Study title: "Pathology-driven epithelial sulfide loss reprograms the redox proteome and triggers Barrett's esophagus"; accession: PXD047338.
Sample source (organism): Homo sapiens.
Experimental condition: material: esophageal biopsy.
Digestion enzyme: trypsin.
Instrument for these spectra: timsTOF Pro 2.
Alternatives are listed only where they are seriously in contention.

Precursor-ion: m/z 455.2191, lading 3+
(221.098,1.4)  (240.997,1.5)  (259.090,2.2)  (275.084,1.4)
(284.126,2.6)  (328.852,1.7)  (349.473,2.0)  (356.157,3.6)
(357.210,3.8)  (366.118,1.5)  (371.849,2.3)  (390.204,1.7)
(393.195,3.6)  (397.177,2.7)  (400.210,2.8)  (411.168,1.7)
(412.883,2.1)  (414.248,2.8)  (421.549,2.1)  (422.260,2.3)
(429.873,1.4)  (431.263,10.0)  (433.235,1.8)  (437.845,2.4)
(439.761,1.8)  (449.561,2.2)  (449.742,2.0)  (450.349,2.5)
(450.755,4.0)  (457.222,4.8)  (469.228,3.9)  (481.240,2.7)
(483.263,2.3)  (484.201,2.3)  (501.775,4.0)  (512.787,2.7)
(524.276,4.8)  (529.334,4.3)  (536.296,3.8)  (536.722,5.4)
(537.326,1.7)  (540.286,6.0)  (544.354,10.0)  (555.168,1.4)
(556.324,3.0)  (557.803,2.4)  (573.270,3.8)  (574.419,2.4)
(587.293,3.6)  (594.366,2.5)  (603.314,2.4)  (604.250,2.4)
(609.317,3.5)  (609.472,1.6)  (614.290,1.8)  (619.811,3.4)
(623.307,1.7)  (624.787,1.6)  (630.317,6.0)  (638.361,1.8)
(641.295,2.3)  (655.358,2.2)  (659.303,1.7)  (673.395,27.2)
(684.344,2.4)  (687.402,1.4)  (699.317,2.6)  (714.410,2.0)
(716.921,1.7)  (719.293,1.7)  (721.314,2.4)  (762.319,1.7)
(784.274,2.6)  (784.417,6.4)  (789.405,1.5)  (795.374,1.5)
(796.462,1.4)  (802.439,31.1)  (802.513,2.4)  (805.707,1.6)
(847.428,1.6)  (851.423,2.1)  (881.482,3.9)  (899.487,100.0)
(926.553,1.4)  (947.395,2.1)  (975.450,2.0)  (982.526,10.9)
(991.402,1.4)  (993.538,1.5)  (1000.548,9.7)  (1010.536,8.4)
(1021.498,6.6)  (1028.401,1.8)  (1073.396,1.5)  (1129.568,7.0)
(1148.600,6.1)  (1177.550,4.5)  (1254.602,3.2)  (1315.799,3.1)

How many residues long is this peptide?
Length: 11 residues.

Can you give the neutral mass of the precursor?
1362.635 Da, obtained as 3 × (m/z − 1.00728).

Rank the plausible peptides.
SEM[Oxidation]TPEELQKR - high

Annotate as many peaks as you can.
internal EE at 259.09, y3-NH3 at 414.25, internal PEEL at 469.23, y4 at 544.35, y5 at 673.40, y6 at 802.44, y7-H2O at 881.48, y7 at 899.49, y8-H2O at 982.53, y9-H2O at 1129.57

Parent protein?
Small nuclear ribonucleoprotein Sm D2 (SNRPD2, P62316), residues 9 to 19.

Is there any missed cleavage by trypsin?
Total missed: 1 (after K10).

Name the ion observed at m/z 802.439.
It is y6 at m/z 802.439: the last 6 residues (EELQKR), charge 1+.

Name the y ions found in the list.
y4, y5, y6 and y7.